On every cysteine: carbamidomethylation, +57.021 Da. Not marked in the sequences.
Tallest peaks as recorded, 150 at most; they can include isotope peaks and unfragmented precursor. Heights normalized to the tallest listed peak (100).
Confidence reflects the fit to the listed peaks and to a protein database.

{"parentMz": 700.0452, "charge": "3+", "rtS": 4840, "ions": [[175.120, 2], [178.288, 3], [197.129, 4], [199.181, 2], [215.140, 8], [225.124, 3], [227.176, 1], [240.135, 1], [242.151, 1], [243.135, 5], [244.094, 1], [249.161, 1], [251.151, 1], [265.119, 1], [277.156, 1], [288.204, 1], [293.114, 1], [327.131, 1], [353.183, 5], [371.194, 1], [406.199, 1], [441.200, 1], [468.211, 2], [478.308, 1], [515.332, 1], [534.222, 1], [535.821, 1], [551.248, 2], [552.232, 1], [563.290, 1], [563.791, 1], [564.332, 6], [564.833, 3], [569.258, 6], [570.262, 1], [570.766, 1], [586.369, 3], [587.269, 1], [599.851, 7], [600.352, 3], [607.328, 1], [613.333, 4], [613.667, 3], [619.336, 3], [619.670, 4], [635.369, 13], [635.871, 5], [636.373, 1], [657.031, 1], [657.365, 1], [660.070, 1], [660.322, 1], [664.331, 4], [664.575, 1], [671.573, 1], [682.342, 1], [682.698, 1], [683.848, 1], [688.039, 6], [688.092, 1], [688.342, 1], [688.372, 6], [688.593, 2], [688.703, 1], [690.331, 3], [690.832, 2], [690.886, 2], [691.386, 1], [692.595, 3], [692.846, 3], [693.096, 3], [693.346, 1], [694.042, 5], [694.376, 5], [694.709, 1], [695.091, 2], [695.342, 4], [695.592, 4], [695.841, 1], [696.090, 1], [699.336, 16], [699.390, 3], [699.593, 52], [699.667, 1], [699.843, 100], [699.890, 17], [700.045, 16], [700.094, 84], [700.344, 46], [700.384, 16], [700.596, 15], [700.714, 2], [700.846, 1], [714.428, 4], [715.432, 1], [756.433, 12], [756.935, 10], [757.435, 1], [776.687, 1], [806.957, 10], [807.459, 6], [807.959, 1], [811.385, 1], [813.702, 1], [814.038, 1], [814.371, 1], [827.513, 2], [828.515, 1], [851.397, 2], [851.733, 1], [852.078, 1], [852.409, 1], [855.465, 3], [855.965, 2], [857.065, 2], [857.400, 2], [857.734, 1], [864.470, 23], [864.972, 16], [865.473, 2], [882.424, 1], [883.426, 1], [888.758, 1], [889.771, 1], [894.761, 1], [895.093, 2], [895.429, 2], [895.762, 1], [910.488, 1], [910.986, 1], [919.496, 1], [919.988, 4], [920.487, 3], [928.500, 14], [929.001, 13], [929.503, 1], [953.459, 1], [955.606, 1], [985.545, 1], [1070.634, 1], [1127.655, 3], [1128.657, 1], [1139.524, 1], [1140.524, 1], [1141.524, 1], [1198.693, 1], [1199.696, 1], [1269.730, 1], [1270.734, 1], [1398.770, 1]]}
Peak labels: 175.120 y1+; 288.204 y2+; 515.332 y4+; 586.369 y5+; 714.428 y6+; 827.513 y7+; 955.606 y8+; 478.308 y8++; 1070.634 y9+; 535.821 y9++; 1127.655 y10+; 564.332 y10++; 1198.693 y11+; 599.851 y11++; 1269.730 y12+; 635.369 y12++; 1398.770 y13+; 756.433 y14++; 806.957 y15++; 864.470 y16++; 928.500 y17++; 619.336 y17+++; 657.031 y18+++; 243.135 b2+; 371.194 b3+; 587.269 b5+; 690.886 y13-H2O++; 855.465 y16-H2O++; 919.496 y17-H2O++; 919.988 y17-NH3++; 225.124 b2-H2O+; 353.183 b3-H2O+; 468.211 b4-H2O+; 569.258 b5-H2O+; 682.342 b6-H2O+; 811.385 b7-H2O+; 882.424 b8-H2O+; 953.459 b9-H2O+; 683.848 b13-H2O++; 215.140 a2+; 694.042 precursor-H2O+++; 700.045 precursor+++; 199.181 internal LL-CO; 227.176 internal LL; 242.151 internal LQ; 244.094 internal QD; 564.833 y10++ iso1; 570.262 b5-H2O+ iso1; 600.352 y11++ iso1; 619.670 y17+++ iso1; 635.871 y12++ iso1; 636.373 y12++ iso2; 657.365 y18+++ iso1; 691.386 y13-H2O++ iso1; 694.376 precursor-H2O+++ iso1; 694.709 precursor-H2O+++ iso2; 700.384 precursor+++ iso1; 700.714 precursor+++ iso2; 715.432 y6+ iso1; 756.935 y14++ iso1; 757.435 y14++ iso2; 807.459 y15++ iso1; 807.959 y15++ iso2; 828.515 y7+ iso1; 855.965 y16-H2O++ iso1; 864.972 y16++ iso1; 865.473 y16++ iso2; 883.426 b8-H2O+ iso1; 920.487 y17-NH3++ iso1; 929.001 y17++ iso1; 929.503 y17++ iso2; 1128.657 y10+ iso1; 1199.696 y11+ iso1; 1270.734 y12+ iso1
Leading candidate: ELQDTLEAAGDKLQANLLR (0.99)
Modifications: none
Formula: C89H152N26O32
Precursor mass error: +3.4 ppm
Share of listed intensity explained: 39%
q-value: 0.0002
From protein: Chromosome partition protein MukF (mukF, Q8XDG2)
Protein positions: 217-235
Protein's organism: Escherichia coli
Order taken from the database: N16-L17

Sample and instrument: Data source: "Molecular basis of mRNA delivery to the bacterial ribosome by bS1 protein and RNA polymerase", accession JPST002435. Source species: Escherichia coli. Digestion was done with trypsin. Fragment spectra were generated by HCD and measured on Orbitrap Fusion Lumos.